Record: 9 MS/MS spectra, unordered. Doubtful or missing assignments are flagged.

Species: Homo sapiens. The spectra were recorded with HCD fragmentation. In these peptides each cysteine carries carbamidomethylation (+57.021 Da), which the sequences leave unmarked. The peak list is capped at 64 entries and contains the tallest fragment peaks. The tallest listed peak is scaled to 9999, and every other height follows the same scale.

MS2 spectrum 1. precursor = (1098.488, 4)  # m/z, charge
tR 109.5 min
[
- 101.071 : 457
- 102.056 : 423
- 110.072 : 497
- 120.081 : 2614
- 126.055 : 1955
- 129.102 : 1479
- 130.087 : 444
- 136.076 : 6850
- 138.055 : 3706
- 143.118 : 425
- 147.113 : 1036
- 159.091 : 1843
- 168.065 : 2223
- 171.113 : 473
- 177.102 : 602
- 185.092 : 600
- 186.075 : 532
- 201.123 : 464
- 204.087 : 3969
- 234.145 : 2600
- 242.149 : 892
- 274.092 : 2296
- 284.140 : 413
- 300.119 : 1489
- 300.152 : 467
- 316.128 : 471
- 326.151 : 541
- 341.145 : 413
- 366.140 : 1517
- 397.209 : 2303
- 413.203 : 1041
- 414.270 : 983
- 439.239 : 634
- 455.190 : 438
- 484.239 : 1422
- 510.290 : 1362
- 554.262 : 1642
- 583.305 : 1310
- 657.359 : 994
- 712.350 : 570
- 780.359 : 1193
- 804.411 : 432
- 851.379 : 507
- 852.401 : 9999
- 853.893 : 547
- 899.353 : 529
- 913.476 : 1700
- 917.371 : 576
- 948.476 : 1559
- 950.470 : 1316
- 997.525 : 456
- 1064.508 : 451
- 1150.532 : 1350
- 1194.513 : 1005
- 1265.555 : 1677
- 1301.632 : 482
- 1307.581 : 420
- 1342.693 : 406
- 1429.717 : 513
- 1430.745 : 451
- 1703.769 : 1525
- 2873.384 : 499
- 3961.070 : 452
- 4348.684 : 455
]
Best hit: GFYPSDIAVEWESSGQPENN(+0.98)YNTTPPMLDSDGSFFLYSK - 0.25 / GFYPSDIAVEWESSGQPEN(+0.98)NYNTTPPMLDSDGSFFLYSK - 0.25 / GFYPSDIAVEWESSGQPENNYN(+0.98)TTPPMLDSDGSFFLYSK - 0.25 / GFYPSDIAVEWESSGQ(+0.98)PENNYNTTPPMLDSDGSFFLYSK - 0.15
Too few site-determining ions to place the modification firmly.
Protein: Immunoglobulin heavy constant gamma 3 (IGHG3, P01860)
Residues: 301-339
Measured neutral mass: 4389.923 Da
Marked peaks (top candidate): 101.071 imm. Q, 102.056 imm. E, 120.081 imm. F, 129.102 y1-H2O+, 130.087 y1-NH3+, 136.076 imm. Y, 143.118 int. AV-CO, 147.113 y1+, 159.091 imm. W, 171.113 int. AV, 177.102 a2+, 185.092 int. PS, 234.145 y2+, 300.119 int. PSD, 300.152 int. DIA, 316.128 int. EW, 326.151 int. PPM, 341.145 int. PEN, 397.209 y3+, 413.203 int. PSDI, 439.239 int. PPML, 484.239 int. PSDIA, 510.290 y4+, 554.262 int. PPMLD, 583.305 int. PSDIAV, 657.359 y5+, 780.359 b7+, 851.379 b8+, 852.401 y15++, 948.476 y8+, 950.470 b9+, 1150.532 y10+, 1265.555 y11+, 1703.769 y15+

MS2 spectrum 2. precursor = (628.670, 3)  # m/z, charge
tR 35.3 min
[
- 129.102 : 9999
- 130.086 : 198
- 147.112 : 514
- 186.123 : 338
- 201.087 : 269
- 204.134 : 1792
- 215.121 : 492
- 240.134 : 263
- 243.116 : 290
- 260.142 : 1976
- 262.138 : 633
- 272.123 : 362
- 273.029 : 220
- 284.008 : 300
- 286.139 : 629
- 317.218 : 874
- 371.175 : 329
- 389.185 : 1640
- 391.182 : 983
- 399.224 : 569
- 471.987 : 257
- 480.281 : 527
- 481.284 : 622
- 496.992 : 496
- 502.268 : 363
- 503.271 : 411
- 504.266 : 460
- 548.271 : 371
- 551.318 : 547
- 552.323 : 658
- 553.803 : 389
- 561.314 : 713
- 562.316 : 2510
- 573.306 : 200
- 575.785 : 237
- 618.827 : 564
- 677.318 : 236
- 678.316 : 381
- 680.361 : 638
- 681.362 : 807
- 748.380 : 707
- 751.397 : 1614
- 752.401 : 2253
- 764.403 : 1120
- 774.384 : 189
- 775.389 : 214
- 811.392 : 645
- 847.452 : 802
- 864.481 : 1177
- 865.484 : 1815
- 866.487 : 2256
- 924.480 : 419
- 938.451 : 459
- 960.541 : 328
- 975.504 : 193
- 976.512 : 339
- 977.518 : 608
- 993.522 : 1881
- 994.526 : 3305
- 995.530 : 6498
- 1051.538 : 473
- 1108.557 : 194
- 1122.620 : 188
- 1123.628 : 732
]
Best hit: (+43.01)-M(+15.99)VLTKMKEIAEAYLGK - 0.70 / (+43.01)-MVLTKM(+15.99)KEIAEAYLGK - 0.25
Too few site-determining ions to place the modification firmly.
Protein: Heat shock cognate 71 kDa protein (HSPA8, P11142)
Residues: 122-137
Measured neutral mass: 1882.988 Da
Marked peaks (top candidate): 129.102 y1-H2O+, 130.086 y1-NH3+, 147.112 y1+, 186.123 y2-H2O+, 204.134 y2+, 317.218 y3+, 480.281 y4+, 551.318 y5+, 561.314 y10++, 680.361 y6+, 751.397 y7+, 775.389 b13-H2O++, 847.452 y8-NH3+, 864.481 y8+, 975.504 y9-H2O+, 993.522 y9+

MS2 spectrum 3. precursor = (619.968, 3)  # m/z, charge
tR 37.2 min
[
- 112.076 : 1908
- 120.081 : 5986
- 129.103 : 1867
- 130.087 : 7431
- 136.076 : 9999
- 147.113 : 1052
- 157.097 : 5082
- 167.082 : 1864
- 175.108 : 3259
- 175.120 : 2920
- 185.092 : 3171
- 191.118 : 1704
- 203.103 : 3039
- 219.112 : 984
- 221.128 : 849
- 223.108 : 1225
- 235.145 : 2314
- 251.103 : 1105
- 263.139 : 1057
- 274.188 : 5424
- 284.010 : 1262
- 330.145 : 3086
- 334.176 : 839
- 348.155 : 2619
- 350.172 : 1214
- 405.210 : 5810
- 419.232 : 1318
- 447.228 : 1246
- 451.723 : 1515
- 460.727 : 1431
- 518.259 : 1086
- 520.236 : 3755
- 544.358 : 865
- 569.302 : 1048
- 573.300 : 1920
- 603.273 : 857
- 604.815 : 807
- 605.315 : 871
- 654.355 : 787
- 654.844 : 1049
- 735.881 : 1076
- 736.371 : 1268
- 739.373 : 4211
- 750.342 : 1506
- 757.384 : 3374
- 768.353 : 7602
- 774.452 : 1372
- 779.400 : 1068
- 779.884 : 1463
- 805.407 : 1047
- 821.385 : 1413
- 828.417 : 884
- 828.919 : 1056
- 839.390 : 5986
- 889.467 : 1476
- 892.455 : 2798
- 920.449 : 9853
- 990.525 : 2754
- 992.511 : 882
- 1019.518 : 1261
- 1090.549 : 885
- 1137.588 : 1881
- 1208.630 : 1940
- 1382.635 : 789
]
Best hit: (+43.01)-GNRTTPSYVAFTDTER - 0.90
Molecular formula: C78H120N24O29
Matched intensity: 44%
Measured neutral mass: 1856.882 Da
Marked peaks: 120.081 imm. F, 136.076 imm. Y, 175.120 y1+, 330.145 int. PSY-H2O, 334.176 int. YVA, 348.155 int. PSY, 350.172 int. SYV, 405.210 y3+, 419.232 int. VAFT, 460.727 y8-H2O++, 518.259 int. PSYVA, 520.236 y4+, 603.273 y5-H2O+, 750.342 y6-H2O+, 768.353 y6+, 821.385 y7-H2O+, 839.390 y7+, 920.449 y8-H2O+

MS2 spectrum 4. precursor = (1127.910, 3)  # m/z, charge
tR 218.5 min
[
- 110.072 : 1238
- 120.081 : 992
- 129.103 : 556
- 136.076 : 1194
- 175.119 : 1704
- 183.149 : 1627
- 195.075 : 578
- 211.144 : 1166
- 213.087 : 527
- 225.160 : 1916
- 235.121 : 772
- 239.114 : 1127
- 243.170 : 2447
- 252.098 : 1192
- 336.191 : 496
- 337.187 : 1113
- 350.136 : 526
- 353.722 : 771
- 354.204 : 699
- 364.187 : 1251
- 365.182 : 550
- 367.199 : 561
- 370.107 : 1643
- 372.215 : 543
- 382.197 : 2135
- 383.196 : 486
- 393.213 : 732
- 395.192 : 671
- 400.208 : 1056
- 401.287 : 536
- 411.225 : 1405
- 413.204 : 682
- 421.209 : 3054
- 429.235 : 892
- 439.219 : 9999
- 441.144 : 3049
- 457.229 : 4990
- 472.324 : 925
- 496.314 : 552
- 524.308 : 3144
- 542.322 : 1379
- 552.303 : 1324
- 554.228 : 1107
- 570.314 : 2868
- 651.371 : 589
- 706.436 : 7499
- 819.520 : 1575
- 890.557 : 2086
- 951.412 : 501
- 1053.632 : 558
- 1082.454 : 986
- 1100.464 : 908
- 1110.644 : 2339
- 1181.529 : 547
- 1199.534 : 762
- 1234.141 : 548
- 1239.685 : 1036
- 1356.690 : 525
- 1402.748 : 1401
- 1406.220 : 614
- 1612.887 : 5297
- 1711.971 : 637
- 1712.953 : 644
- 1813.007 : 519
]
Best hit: (+42.01)-RTTGIVMDSGDGVTHTVPIYEGYALPHAILR - 0.99
Molecular formula: C150H237N41O46S
Matched intensity: 32%
Measured neutral mass: 3380.708 Da
Marked peaks: 110.072 imm. H, 136.076 imm. Y, 175.119 y1+, 350.136 int. YEG, 353.722 y6++, 401.287 y3+, 472.324 y4+, 706.436 y6+, 819.520 y7+, 890.557 y8+, 1110.644 y10+, 1239.685 y11+, 1356.690 y25++, 1402.748 y12+, 1406.220 y26++, 1612.887 y14+, 1711.971 y15+, 1813.007 y16+

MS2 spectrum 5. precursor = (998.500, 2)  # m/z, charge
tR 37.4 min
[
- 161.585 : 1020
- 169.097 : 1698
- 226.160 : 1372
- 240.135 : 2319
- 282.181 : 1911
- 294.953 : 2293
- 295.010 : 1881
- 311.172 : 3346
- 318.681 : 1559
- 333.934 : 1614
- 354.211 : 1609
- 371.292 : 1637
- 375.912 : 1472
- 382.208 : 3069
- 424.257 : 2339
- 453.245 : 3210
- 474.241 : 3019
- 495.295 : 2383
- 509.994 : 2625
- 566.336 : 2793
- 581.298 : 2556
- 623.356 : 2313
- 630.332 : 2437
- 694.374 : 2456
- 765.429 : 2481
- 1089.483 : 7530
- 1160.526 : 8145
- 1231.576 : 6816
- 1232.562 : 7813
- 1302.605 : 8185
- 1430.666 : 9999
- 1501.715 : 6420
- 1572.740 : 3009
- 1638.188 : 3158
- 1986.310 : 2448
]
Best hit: LPAAAAAGAAAASGGEEGVGGAGGR - 0.90
Molecular formula: C81H134N28O31
Matched intensity: 70%
Protein: Exocyst complex component 8 (EXOC8, Q8IYI6)
Residues: 106-130
Measured neutral mass: 1994.985 Da
Marked peaks: 169.097 int. PA, 240.135 int. PAA, 282.181 b3+, 311.172 int. PAAA, 382.208 int. PAAAA, 424.257 b5+, 453.245 int. PAAAAA, 474.241 y6+, 495.295 b6+, 566.336 b7+, 623.356 b8+, 630.332 y8+, 765.429 b10+, 1089.483 y13+, 1160.526 y14+, 1231.576 y15+, 1302.605 y16+, 1430.666 y18+, 1501.715 y19+, 1572.740 y20+

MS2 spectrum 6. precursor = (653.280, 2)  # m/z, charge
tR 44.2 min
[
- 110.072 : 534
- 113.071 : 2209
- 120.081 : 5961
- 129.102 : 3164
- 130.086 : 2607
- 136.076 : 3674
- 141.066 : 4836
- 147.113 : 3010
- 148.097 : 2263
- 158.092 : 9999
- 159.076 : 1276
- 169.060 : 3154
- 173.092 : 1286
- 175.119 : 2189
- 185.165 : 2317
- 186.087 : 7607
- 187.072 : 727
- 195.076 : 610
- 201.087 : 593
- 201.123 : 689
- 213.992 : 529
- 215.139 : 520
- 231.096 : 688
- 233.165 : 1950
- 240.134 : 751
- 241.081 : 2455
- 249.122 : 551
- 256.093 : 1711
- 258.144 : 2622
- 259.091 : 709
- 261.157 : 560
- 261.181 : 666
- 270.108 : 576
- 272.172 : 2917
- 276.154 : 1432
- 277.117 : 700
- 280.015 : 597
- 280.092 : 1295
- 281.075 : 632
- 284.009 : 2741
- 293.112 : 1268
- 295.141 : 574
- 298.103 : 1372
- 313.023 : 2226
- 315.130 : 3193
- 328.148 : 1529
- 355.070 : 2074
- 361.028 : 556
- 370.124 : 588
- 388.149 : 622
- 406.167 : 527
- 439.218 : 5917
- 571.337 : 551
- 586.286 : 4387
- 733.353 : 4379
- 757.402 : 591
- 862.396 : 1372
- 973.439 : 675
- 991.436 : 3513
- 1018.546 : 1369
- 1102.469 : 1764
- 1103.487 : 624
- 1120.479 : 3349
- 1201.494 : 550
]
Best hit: NAEEEFFYEK - 0.90
Molecular formula: C60H80N12O21
Matched intensity: 64%
Protein: BRCA2 and CDKN1A-interacting protein (BCCIP, Q9P287)
Residues: 250-259
Measured neutral mass: 1304.545 Da
Marked peaks: 120.081 imm. F, 129.102 y1-H2O+, 130.086 y1-NH3+, 136.076 imm. Y, 147.113 y1+, 158.092 a2+, 169.060 b2-NH3+, 173.092 int. AE-CO, 186.087 b2+, 201.087 int. AE, 231.096 int. EE-CO, 241.081 int. EE-H2O, 249.122 int. EF-CO, 258.144 y2-H2O+, 259.091 int. EE, 276.154 y2+, 277.117 int. EF, 293.112 int. YE, 295.141 int. FF, 298.103 b3-NH3+, 315.130 b3+, 439.218 y3+, 586.286 y4+, 733.353 y5+, 862.396 y6+, 991.436 y7+, 1102.469 y8-H2O+, 1120.479 y8+

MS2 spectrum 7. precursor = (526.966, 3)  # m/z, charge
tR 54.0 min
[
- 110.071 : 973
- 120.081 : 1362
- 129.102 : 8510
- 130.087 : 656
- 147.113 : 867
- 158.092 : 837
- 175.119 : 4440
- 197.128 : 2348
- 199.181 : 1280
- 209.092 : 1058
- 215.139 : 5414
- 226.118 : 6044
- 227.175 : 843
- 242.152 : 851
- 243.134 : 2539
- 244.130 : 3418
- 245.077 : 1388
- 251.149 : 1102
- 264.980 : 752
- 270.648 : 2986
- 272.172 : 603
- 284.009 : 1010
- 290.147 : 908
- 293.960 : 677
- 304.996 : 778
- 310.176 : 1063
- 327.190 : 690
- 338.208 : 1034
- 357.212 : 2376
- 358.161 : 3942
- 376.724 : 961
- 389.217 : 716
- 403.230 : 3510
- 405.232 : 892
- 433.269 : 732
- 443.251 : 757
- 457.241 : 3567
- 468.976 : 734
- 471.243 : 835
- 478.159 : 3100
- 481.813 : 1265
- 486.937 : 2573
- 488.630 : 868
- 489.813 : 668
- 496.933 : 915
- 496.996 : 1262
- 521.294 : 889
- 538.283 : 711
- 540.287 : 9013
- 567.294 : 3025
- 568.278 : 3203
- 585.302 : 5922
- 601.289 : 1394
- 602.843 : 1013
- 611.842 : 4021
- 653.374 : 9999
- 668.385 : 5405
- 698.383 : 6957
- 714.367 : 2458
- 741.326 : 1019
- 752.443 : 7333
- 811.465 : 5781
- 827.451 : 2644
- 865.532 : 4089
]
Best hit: DKIEDILVLHLDR - 0.99
Molecular formula: C70H119N19O22
Matched intensity: 59%
Measured neutral mass: 1577.876 Da
Marked peaks: 110.071 imm. H, 158.092 y1-NH3+, 175.119 y1+, 199.181 int. IL-CO, 215.139 int. IE-CO, 226.118 b2-H2O+, 227.175 int. IL, 243.134 int. IE, 244.130 b2+, 245.077 int. ED, 251.149 int. LH, 270.648 y4++, 290.147 y2+, 327.190 y5++, 357.212 b3+, 358.161 int. IED, 376.724 y6++, 403.230 y3+, 433.269 y7++, 471.243 int. IEDI, 489.813 y8++, 521.294 parent-NH3+++, 540.287 y4+, 601.289 b5+, 602.843 y10-H2O++, 611.842 y10++, 653.374 y5+, 668.385 y11++, 714.367 b6+, 752.443 y6+, 827.451 b7+, 865.532 y7+

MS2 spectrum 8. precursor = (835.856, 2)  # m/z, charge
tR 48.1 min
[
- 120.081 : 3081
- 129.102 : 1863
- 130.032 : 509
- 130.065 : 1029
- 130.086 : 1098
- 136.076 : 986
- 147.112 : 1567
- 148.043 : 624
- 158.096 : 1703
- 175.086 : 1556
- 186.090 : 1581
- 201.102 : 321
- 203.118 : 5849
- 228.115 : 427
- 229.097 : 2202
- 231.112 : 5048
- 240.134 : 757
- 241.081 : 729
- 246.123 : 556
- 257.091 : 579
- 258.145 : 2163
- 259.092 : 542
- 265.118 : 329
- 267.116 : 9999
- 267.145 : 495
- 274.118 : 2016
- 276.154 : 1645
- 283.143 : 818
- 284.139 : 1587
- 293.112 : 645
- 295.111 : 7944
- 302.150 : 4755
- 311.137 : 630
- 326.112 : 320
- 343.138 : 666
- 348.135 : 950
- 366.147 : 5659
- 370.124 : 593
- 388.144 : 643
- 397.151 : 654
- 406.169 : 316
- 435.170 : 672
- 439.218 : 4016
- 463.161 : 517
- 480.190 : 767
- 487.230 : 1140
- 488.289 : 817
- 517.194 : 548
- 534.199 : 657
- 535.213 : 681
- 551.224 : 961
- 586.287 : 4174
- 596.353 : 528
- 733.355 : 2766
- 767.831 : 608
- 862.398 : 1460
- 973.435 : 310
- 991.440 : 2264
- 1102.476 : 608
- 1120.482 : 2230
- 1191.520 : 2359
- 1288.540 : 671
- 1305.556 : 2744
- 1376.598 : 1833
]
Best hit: M(+15.99)FANAEEEFFYEK - 0.99
Molecular formula: C77H103N15O25S
Matched intensity: 73%
Protein: BRCA2 and CDKN1A-interacting protein (BCCIP, Q9P287)
Residues: 247-259
Measured neutral mass: 1669.697 Da
Marked peaks: 120.081 imm. F, 129.102 y1-H2O+, 130.086 y1-NH3+, 136.076 imm. Y, 147.112 y1+, 231.112 b2-CH4SO+, 241.081 int. EE-H2O, 258.145 y2-H2O+, 259.092 int. EE, 265.118 int. YE-CO, 267.116 a2+, 276.154 y2+, 283.143 int. FY-CO, 293.112 int. YE, 295.111 b2+, 302.150 b3-CH4SO+, 311.137 int. FY, 348.135 b3-H2O+, 366.147 b3+, 439.218 y3+, 463.161 b4-NH3+, 480.190 b4+, 487.230 b5-CH4SO+, 534.199 b5-NH3+, 551.224 b5+, 586.287 y4+, 733.355 y5+, 862.398 y6+, 973.435 y7-H2O+, 991.440 y7+, 1102.476 y8-H2O+, 1120.482 y8+, 1191.520 y9+, 1288.540 y10-NH3+, 1305.556 y10+, 1376.598 y11+

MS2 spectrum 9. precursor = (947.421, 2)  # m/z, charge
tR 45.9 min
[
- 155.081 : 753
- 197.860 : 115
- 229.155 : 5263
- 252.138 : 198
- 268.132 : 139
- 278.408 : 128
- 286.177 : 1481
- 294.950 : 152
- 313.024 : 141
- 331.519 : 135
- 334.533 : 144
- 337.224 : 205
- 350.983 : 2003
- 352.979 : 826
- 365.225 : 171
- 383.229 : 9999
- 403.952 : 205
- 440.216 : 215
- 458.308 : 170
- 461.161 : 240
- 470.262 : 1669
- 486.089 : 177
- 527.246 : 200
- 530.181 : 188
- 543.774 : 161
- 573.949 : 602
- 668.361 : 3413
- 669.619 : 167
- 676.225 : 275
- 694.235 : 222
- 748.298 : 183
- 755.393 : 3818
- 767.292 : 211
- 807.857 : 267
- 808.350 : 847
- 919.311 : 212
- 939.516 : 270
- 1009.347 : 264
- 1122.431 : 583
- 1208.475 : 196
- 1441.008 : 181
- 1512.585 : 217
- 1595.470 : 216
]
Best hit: GSDNSSYDEALSPTSPGPL - 0.90
Molecular formula: C79H120N20O34
Matched intensity: 77%
Protein: Polyhomeotic-like protein 1 (PHC1, P78364)
Residues: 884-902
Measured neutral mass: 1892.827 Da
Marked peaks: 155.081 int. PG, 229.155 y2+, 286.177 y3+, 383.229 y4+, 440.216 int. PTSPG, 461.161 b5+, 470.262 y5+, 530.181 b6-H2O+, 668.361 y7+, 694.235 b7-NH3+, 755.393 y8+, 939.516 y10+, 1009.347 b10-NH3+, 1122.431 b11-NH3+, 1208.475 b12-H2O+